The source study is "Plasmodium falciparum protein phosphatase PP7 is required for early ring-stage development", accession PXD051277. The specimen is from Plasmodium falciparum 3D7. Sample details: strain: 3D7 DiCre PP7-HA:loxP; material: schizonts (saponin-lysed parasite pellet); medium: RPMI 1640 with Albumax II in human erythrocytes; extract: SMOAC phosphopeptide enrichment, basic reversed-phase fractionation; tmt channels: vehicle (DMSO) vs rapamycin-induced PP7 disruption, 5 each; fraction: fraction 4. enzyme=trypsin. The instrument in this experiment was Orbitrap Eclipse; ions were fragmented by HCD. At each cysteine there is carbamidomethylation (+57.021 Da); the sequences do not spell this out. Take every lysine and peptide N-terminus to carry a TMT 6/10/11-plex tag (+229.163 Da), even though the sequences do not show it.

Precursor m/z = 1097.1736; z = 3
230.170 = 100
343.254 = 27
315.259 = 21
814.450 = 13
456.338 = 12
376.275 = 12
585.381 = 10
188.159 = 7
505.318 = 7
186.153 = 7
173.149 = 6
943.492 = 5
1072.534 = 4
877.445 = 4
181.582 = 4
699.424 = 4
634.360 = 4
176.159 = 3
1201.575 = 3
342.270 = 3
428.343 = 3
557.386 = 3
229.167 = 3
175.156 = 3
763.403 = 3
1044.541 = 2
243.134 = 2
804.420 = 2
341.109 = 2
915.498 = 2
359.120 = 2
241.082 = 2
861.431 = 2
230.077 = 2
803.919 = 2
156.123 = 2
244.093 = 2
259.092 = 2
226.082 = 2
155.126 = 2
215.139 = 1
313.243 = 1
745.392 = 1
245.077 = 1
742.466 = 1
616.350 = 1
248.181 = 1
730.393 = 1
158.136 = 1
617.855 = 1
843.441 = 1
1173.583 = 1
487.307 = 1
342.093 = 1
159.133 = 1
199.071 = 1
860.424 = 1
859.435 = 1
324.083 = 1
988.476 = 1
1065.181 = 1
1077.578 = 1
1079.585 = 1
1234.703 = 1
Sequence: ILENDEEEAT[+79.9663]DDNEEKNEEEK
Confidence: firm, 99%
Alternatives: nothing close
PTMs: phosphorylation on T10
Formula: C124[13C]12H217N29[15N]3O59P
Monoisotopic mass: 3288.5015 Da
Source protein: Kelch domain-containing protein, putative (PF3D7_1468100, Q8IKF6)
Organism: Plasmodium falciparum
Observed mass: 3288.499 Da
Order not fixed by the main ion series: A9-D11, N13-E15
Fragment ions:
230.170 = 100 whole tag
343.254 = 27 b1
315.259 = 21 a1
814.450 = 13 b5
456.338 = 12 b2
376.275 = 12 y1
585.381 = 10 b3
188.159 = 7 ?
505.318 = 7 y2
186.153 = 7 ?
173.149 = 6 ?
943.492 = 5 b6
1072.534 = 4 b7
877.445 = 4 y5
181.582 = 4 ?
699.424 = 4 b4
634.360 = 4 y3
176.159 = 3 ?
1201.575 = 3 b8
342.270 = 3 ?
428.343 = 3 a2
557.386 = 3 a3
229.167 = 3 ?
175.156 = 3 ?
763.403 = 3 y4
1044.541 = 2 a7
243.134 = 2 int LE
804.420 = 2 y9++ 13C
341.109 = 2 int END-H2O
915.498 = 2 a6
359.120 = 2 int END
241.082 = 2 int EE-H2O
861.431 = 2 y10++
230.077 = 2 int ND
803.919 = 2 y9++
156.123 = 2 ?
244.093 = 2 int EN
259.092 = 2 int EE
226.082 = 2 int EN-H2O
155.126 = 2 ?
215.139 = 1 int LE-CO
313.243 = 1 ?
745.392 = 1 y4-H2O
245.077 = 1 int DE
742.466 = 1 ?
616.350 = 1 y3-H2O
248.181 = 1 ?
730.393 = 1 int NEEK
158.136 = 1 ?
617.855 = 1 y6++
843.441 = 1 ?
1173.583 = 1 a8
487.307 = 1 y2-H2O
342.093 = 1 ?
159.133 = 1 ?
199.071 = 1 ?
860.424 = 1 y5-NH3
859.435 = 1 y5-H2O
324.083 = 1 ?
988.476 = 1 ?
1065.181 = 1 ?
1077.578 = 1 ?
1079.585 = 1 ?
1234.703 = 1 y6